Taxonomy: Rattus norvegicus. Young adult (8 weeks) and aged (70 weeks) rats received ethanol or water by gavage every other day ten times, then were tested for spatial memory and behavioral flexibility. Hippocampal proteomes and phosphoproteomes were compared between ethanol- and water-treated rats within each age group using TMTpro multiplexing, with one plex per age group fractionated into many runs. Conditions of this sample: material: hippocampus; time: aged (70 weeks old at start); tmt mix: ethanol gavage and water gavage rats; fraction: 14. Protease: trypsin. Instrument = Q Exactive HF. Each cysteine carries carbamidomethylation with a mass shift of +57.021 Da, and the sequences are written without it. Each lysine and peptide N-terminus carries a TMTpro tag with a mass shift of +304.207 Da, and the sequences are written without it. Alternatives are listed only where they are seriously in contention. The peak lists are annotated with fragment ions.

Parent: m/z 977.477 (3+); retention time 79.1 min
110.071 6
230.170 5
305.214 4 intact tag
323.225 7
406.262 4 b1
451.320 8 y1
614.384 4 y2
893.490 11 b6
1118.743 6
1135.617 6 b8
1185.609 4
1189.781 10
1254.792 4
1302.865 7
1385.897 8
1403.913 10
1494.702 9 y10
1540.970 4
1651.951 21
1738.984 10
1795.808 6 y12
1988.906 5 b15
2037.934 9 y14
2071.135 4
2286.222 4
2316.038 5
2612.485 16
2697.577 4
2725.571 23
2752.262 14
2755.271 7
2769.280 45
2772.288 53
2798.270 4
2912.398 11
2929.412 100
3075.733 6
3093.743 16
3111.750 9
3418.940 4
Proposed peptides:
* TATSLDLEWDNSEAEAQEYK, carrying a sodium ion in place of a proton (+21.982 Da) at an undetermined site [40%]
* none of these [60%]